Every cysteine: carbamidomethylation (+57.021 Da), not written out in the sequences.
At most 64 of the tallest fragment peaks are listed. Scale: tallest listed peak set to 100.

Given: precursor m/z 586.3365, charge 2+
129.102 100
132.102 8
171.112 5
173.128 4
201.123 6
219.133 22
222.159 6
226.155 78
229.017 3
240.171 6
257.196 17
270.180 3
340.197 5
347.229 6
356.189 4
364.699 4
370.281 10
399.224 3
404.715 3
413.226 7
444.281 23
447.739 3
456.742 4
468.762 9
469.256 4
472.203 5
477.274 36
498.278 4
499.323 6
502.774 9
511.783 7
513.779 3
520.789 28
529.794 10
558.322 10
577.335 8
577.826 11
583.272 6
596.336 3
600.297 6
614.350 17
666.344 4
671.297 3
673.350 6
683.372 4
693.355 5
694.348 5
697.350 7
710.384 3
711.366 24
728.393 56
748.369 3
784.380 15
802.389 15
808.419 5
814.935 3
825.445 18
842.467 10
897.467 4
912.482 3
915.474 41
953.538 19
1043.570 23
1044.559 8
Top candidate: KKLEDNPKSL (confidence 0.99)
Modified residues: none
Calculated monoisotopic mass: 1170.6608 Da
Precursor error: -2.0 ppm
Share of listed intensity explained: 71%
Backbone bonds with an ion: 9 of 9
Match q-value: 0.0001
Protein: Elongation factor 1-alpha 2 (EEF1A2, Q05639)
Protein's organism: Homo sapiens
Observed mass: 1170.658 Da
Order not fixed by the main ion series: none
Annotated peaks: 226.16 int. PK | 728.39 b(6) | 915.47 y(8) | 477.27 b(8)(2+) | 520.79 b(9)(2+) | 711.37 b(6)-NH3 | 1043.57 y(9) | 444.28 y(4) | 219.13 y(2) | 953.54 b(8) | 825.45 b(7) | 614.35 b(5) | 257.20 b(2) | 802.39 y(7) | 784.38 y(7)-H2O | 577.83 prec-NH3(2+) | 370.28 b(3) | 558.32 y(5) | 468.76 b(8)-NH3(2+) | 577.34 prec-H2O(2+) | 132.10 y(1) | 511.78 b(9)-H2O(2+) | 413.23 b(7)(2+) | 499.32 b(4) | 347.23 y(3) | 240.17 b(2)-NH3 | 201.12 y(2)-H2O | 673.35 y(6) | 808.42 b(7)-NH3 | 472.20 int. LEDN | 340.20 int. NPK | 897.47 y(8)-H2O | 364.70 b(6)(2+) | 356.19 b(6)-NH3(2+) | 710.38 b(6)-H2O | 404.72 b(7)-NH3(2+) | 513.78 y(9)-NH3(2+) | 596.34 b(5)-H2O

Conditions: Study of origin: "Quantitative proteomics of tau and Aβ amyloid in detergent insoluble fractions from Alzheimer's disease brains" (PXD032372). The sample material stems from Homo sapiens. The sample: material: frontal cortex; clinical group: Alzheimer's disease. Protease used: Lys-N. Instrument = Orbitrap Eclipse; fragmentation = HCD.